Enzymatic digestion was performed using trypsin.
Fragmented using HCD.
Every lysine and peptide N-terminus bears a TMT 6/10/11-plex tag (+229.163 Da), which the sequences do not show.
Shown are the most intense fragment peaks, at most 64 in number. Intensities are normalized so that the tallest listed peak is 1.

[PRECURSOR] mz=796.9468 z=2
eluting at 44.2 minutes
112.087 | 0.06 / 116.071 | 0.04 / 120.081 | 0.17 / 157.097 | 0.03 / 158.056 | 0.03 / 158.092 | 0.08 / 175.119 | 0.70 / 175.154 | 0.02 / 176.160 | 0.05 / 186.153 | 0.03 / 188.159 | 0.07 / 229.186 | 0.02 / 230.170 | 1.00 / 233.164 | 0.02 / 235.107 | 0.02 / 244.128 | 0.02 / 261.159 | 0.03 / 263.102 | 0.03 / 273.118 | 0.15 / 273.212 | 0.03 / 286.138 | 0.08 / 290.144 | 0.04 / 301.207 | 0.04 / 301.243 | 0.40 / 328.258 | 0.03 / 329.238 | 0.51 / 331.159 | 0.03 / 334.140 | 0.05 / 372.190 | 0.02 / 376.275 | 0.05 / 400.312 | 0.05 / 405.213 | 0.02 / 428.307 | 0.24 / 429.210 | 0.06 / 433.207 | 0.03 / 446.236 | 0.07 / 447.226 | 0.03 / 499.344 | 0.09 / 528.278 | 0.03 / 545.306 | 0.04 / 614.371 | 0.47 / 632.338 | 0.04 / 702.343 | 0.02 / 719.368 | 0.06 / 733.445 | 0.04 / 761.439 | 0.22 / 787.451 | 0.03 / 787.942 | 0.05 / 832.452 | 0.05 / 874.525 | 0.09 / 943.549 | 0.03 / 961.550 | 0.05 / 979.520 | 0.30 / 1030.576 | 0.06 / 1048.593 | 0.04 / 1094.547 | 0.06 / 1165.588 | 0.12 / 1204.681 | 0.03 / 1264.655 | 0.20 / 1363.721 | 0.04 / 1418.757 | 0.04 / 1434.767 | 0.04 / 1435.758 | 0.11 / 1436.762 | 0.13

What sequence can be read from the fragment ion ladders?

For precursor m/z 796.9468 and charge 2+: neutral mass 1591.879 Da.

The y ions, taken from the C-terminus, build up from water plus a proton (19.018):
y1 175.119: +156.101 = R
y2 290.144: +115.025 = D
y 446.236: +156.092 = maybe R, or G + V; order not shown
y 545.306: +99.070 = V
y 632.338: +87.032 = S
y 719.368: +87.030 = S
y 832.452: +113.084 = L/I
y 979.520: +147.068 = F
y 1094.547: +115.027 = D
y 1165.588: +71.041 = A
y 1264.655: +99.067 = V
Last y ion to MH+: 328.23 = V with the terminal +229.16

b ladder, read from the N-terminal end, beginning with a proton (1.007):
b1 329.238: +328.231 = V with the terminal +229.16
b2 428.307: +99.069 = V
b3 499.344: +71.037 = A
b4 614.371: +115.027 = D
b5 761.439: +147.068 = F
b6 874.525: +113.086 = L/I
b7 961.550: +87.025 = S
b8 1048.593: +87.043 = S
b 1204.681: +156.088 = maybe R, or G + V; order not shown
Whole peptide (MH+, less water) minus the last b ion: 370.19 = a gap of unknown composition

Across the two ladders, b 1204.681 to the complement of y 446.236: 57.02 = G
Across the two ladders, b 1204.681 to the complement of y 290.144: 99.07 = V

VVADFLSSVGVDR is the matched peptide, and its calculated mass is 1591.877 Da. The ladders do not distinguish L from I.

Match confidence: 90%
What each peak is: 175.119 = y1 | 290.144 = y2 | 446.236 = y4 | 545.306 = y5 | 632.338 = y6 | 719.368 = y7 | 832.452 = y8 | 979.520 = y9 | 1094.547 = y10 | 1165.588 = y11 | 1264.655 = y12 | 329.238 = b1 | 428.307 = b2 | 499.344 = b3 | 614.371 = b4 | 761.439 = b5 | 874.525 = b6 | 961.550 = b7 | 1048.593 = b8 | 1204.681 = b10 | 158.092 = y1-NH3 | 273.118 = y2-NH3 | 372.190 = y3-NH3 | 429.210 = y4-NH3 | 528.278 = y5-NH3 | 702.343 = y7-NH3 | 943.549 = b7-H2O | 1030.576 = b8-H2O | 301.243 = a1 | 400.312 = a2 | 733.445 = a5 | 787.942 = parent-H2O++ | 157.097 = internal VG | 233.164 = internal FL-CO | 235.107 = internal DF-CO | 244.128 = internal SVG | 261.159 = internal FL | 263.102 = internal DF | 286.138 = internal VAD | 331.159 = internal SSVG | 334.140 = internal ADF | 433.207 = internal VADF | 447.226 = internal ADFL | 112.087 = R-NH3 immonium | 120.081 = F immonium | 230.170 = intact tag